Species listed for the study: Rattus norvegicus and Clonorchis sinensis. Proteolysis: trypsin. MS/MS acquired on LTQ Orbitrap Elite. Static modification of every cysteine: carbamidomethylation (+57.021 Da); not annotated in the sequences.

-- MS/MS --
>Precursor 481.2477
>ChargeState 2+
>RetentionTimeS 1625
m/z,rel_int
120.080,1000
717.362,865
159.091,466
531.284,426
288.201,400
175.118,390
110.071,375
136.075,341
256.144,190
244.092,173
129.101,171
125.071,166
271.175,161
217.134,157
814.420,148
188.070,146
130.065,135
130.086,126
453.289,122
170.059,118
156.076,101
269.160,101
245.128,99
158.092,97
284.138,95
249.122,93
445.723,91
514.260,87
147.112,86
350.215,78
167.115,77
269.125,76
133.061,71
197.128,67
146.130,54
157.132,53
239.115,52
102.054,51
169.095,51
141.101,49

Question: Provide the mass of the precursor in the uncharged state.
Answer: 960.481 Da, the result of (m/z minus 1.00728) times 2.

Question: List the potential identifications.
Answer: FPWNEIR - very strong

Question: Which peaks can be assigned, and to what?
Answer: 175.118 -> y1, 288.201 -> y2, 531.284 -> y4, 717.362 -> y5, 814.420 -> y6, 245.128 -> b2, 158.092 -> y1-NH3, 271.175 -> y2-NH3, 514.260 -> y4-NH3, 217.134 -> a2, 244.092 -> internal NE, 256.144 -> internal PW-CO, 284.138 -> internal PW, 102.054 -> Imm-E, 120.080 -> Imm-F, 159.091 -> Imm-W

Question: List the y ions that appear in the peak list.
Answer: y1, y2, y4, y5 and y6.